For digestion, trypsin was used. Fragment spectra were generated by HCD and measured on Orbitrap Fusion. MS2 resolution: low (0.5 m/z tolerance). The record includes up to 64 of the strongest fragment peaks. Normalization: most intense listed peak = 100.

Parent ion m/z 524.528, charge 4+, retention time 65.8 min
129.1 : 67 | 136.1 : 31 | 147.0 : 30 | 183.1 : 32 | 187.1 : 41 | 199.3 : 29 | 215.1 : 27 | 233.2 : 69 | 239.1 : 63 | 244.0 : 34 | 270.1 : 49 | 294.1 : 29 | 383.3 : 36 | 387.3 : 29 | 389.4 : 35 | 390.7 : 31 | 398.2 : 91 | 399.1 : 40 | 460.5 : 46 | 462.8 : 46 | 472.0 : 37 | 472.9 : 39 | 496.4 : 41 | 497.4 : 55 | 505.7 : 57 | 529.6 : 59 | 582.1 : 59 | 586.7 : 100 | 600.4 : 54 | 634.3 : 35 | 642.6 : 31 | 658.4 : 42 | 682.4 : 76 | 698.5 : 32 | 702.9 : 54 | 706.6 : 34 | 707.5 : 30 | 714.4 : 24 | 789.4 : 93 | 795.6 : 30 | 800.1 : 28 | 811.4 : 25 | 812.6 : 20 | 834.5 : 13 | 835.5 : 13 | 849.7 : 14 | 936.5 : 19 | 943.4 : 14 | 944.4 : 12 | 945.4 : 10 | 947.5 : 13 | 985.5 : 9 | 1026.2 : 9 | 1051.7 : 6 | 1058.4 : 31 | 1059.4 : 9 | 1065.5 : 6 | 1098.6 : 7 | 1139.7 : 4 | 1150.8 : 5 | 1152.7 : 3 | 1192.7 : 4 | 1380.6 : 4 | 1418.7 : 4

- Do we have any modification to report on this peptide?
  No, none to report.

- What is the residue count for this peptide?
  Peptide length = 17 residues.

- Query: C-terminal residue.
  K (lysine).

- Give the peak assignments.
  m/z 586.7: y9++
m/z 398.2: b3
m/z 682.4: b6
m/z 129.1: a1 or y1-H2O
m/z 529.6: y8++
m/z 497.4: b4
m/z 270.1: b2
m/z 462.8: b8++
m/z 658.4: b11++
m/z 472.0: y11+++
m/z 642.6: y10++
m/z 1058.4: y8
m/z 136.1: Imm-Y
m/z 147.0: y1
m/z 800.1: y13++
m/z 811.4: b7
m/z 943.4: y7
m/z 849.7: y14++
m/z 1059.4: y8 isotope
m/z 1152.7: b10

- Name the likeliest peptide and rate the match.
  * RLQVGQELIDYFSDRQK	99%